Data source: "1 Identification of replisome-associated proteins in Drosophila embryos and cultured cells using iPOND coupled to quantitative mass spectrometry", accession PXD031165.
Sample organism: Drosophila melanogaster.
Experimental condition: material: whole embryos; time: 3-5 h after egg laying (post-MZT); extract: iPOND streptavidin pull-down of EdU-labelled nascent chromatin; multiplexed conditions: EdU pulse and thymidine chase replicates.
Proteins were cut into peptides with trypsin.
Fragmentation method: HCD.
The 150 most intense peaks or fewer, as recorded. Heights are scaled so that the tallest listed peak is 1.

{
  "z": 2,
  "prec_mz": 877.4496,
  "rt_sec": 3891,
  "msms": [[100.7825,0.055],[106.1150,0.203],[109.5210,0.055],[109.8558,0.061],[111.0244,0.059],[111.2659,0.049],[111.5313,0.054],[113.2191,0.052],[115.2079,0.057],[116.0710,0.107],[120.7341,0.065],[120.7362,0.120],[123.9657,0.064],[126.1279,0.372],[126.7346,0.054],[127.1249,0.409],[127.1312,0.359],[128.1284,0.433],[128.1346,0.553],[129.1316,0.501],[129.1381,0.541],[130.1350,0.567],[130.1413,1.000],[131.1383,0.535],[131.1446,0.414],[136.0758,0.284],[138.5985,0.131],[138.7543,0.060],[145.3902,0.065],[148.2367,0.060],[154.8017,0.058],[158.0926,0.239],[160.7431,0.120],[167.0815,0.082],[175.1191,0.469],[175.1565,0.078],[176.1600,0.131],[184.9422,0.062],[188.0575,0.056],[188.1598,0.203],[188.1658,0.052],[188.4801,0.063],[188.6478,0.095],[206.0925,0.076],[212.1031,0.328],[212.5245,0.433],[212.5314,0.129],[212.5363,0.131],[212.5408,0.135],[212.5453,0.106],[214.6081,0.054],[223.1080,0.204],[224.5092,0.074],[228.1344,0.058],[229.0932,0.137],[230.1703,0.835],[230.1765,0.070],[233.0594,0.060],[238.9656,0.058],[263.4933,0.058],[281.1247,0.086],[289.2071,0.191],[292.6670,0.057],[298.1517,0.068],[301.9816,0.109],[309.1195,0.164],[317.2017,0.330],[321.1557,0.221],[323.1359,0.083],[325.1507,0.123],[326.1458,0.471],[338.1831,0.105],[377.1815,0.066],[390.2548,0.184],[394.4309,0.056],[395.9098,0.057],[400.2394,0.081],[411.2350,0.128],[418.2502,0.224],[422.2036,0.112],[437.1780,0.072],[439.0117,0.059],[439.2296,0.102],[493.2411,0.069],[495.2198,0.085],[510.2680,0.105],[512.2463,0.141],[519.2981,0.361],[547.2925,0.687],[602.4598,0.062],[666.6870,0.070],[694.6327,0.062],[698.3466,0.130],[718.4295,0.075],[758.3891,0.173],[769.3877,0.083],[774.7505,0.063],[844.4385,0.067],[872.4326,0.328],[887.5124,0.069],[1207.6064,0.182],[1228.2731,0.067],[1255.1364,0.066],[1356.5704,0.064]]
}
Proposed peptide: [TMT6plex]-STEPNNLASVSSYR (near certain)
Precursor mass error: +0.1 ppm | Share of listed intensity explained: 65% | Cleavages seen: 10 of 13 | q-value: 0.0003 | Specificity: one end was not made by the enzyme | Order not fixed by the main ion series: P4-N5, S9-V10
Explained peaks: reporter 130.1413, cleaved tag 230.1703, b3+ 547.2925, reporter 130.1350, reporter 128.1346, reporter 129.1381, reporter 131.1383, reporter 129.1316, PNN internal 326.1458, y1+ 175.1191, reporter 128.1284, reporter 131.1446, reporter 127.1249, reporter 126.1279, a3+ 519.2981, reporter 127.1312, b1+ 317.2017, b6+ 872.4326, imm. Y 136.0758, y1-NH3+ 158.0926, b2+ 418.2502, y2-NH3+ 321.1557, a1+ 289.2071, a2+ 390.2548, y11+ 1207.6064, b5+ 758.3891, y4+ 512.2463, y6+ 698.3466, y2+ 338.1831, PNNLA internal 510.2680, PNNL internal 439.2296, y4-NH3+ 495.2198, y7+ 769.3877, b2-H2O+ 400.2394, a6+ 844.4385